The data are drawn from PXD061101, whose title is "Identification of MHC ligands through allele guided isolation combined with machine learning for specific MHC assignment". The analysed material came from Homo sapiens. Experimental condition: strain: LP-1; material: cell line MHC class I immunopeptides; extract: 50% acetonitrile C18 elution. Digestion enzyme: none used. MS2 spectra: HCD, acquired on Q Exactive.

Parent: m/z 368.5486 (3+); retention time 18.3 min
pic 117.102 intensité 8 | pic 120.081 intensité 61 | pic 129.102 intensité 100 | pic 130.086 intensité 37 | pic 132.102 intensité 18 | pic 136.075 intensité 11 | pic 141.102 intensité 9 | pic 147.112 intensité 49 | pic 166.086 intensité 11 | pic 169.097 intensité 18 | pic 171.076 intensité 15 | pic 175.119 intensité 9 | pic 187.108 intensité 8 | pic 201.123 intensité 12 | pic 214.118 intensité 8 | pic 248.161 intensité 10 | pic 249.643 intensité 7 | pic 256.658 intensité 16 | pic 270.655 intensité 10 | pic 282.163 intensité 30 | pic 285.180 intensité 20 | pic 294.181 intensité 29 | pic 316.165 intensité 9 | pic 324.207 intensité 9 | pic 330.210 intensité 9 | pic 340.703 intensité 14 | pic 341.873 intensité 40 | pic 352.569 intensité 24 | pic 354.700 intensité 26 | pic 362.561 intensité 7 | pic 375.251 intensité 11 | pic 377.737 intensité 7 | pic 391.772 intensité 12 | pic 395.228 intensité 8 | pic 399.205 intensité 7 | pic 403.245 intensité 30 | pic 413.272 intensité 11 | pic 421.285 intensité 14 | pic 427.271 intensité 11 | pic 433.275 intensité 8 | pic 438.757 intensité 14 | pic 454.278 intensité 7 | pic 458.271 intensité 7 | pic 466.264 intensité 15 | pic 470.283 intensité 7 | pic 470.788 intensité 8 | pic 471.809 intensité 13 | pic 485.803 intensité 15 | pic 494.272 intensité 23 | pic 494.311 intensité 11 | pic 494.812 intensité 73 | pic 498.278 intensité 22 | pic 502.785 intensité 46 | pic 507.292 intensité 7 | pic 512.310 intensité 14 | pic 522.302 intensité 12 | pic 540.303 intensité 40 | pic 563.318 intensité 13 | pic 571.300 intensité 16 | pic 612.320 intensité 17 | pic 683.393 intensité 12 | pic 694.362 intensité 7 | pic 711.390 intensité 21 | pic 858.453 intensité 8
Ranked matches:
#1 VQRNVNVFK, very strong, 99%
Modified residues: none
Theoretical neutral mass: 1102.6247 Da
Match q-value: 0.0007
Fragment ions: {"147.112": "y(1) +K", "294.181": "y(2) +F", "507.292": "y(4) +NV", "438.757": "y(7)++ +RNV", "502.785": "y(8)++ +Q", "498.278": "b(4)", "249.643": "b(4)++", "711.390": "b(6) +VN", "129.102": "y(1)-H2O", "130.086": "y(1)-NH3", "494.272": "y(8)-NH3++", "694.362": "b(6)-NH3", "470.283": "a(4)", "683.393": "a(6)", "120.081": "Imm-F"}